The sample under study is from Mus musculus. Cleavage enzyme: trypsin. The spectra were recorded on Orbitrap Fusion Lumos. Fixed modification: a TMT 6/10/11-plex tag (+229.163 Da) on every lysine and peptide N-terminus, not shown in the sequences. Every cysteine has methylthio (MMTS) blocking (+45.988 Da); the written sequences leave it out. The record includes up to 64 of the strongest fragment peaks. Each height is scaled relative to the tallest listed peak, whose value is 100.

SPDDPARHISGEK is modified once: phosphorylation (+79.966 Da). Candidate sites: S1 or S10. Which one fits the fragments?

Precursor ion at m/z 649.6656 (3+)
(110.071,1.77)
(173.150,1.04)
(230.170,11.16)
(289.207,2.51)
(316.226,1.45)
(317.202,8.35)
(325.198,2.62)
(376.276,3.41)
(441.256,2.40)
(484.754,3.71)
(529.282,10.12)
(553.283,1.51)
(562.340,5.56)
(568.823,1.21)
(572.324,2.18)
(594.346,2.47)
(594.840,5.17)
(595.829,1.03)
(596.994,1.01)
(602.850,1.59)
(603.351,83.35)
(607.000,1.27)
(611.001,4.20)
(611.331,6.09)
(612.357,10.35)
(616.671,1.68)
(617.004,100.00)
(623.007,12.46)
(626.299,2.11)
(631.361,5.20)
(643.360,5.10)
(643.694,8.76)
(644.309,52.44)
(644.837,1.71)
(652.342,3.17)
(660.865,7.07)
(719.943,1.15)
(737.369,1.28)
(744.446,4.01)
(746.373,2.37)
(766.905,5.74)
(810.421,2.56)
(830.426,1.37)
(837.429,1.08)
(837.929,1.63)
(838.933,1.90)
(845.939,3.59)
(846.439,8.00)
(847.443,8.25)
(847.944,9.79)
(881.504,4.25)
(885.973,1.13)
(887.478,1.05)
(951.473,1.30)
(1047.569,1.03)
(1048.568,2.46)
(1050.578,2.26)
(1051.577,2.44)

Take b1 at 317.202, b3 at 529.282 and b4 at 644.309: this evidence fits S10 and not S1. The site of modification is S10; the peptide is SPDDPARHIS[Phospho]GEK.

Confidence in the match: 99%
What each peak is:
110.071: H immonium
230.170: cleaved tag
289.207: a1
317.202: b1
325.198: internal-PAR
376.276: y1
441.256: y6-H3PO4 2+
484.754: b7 2+
529.282: b3
553.283: b8 2+
562.340: y3
603.351: y9-H3PO4 2+
617.004: precursor-H3PO4 3+
626.299: b4-H2O
631.361: y4-H3PO4
644.309: b4
652.342: y9 2+
660.865: y10-H3PO4 2+
737.369: b12-H3PO4 2+
744.446: y5-H3PO4
766.905: y12-H3PO4 2+
881.504: y6-H3PO4
951.473: b7-NH3